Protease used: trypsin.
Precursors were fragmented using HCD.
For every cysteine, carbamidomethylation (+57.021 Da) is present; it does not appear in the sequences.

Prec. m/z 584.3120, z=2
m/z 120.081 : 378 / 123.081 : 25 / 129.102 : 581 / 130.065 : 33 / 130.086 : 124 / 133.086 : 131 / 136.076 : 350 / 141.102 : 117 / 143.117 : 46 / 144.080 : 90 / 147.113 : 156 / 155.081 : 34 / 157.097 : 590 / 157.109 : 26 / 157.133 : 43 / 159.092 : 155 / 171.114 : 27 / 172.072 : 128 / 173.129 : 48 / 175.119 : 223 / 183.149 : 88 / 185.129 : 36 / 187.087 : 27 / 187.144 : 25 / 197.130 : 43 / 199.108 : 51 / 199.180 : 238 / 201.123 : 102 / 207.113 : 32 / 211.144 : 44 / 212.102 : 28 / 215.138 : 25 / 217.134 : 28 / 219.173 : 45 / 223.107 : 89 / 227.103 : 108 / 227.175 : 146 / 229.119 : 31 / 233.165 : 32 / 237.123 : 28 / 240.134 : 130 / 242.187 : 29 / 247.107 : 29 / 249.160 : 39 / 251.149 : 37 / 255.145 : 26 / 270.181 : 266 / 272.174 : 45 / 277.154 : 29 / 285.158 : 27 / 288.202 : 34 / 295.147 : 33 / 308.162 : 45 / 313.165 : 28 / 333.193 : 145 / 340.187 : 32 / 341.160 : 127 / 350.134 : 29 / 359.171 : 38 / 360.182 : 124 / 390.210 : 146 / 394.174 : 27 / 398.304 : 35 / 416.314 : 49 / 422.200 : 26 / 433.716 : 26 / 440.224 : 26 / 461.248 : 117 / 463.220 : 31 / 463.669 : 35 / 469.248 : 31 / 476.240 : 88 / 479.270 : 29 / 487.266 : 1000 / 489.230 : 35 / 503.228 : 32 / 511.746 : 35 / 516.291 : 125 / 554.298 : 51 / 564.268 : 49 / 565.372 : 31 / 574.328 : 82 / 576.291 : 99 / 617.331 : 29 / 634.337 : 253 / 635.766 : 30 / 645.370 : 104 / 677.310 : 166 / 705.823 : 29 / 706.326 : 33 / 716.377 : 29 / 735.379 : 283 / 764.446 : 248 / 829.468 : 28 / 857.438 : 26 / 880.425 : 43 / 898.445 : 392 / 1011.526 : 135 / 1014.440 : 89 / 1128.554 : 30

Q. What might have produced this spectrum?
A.
1. [+43.0058]-LLYTFPGWK | 99%

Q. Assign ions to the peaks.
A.
120.081 → immonium F
129.102 → a1
130.086 → y1-NH3
136.076 → immonium Y
147.113 → y1
155.081 → int PG
157.097 → b1
159.092 → immonium W
242.187 → a2
249.160 → int LY-CO
270.181 → b2
277.154 → int LY
333.193 → y2
341.160 → int PGW
390.210 → y3
487.266 → y4
634.337 → y5
735.379 → y6
880.425 → y7-H2O
898.445 → y7
1011.526 → y8

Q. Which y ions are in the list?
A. y1, y2, y3, y4, y5, y6, y7 and y8.

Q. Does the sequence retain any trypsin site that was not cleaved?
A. No missed cleavages.